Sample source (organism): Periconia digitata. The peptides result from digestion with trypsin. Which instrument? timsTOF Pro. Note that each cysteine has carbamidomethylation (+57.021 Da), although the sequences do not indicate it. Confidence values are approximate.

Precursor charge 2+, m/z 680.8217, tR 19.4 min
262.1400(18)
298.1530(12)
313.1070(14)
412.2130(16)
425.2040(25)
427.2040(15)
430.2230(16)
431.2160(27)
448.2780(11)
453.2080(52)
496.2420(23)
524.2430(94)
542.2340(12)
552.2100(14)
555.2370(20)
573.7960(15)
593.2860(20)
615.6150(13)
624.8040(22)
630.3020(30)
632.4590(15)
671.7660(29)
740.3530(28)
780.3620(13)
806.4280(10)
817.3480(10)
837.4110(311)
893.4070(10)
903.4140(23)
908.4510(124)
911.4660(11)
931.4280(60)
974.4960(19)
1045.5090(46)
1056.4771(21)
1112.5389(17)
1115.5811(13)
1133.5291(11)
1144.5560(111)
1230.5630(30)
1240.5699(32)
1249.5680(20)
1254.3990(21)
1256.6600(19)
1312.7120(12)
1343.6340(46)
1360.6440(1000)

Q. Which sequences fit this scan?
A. TDVHAPFYPADK (99%)

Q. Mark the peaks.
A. 1360.6440: prec; 837.4110: y7; 908.4510: y8; 1144.5560: y10; 524.2430: b5; 931.4280: b8; 453.2080: b4; 1045.5090: y9; 630.3020: y11(2+); 740.3530: y6; 593.2860: y5; 262.1400: y2; 430.2230: y4; 412.2130: y4-H2O

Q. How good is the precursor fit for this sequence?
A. The mass error is -12.5 ppm, as the calculated m/z is 680.8302.

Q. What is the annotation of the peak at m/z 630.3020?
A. That peak, m/z 630.3020, is y11(2+): the last 11 residues (DVHAPFYPADK), charge 2+.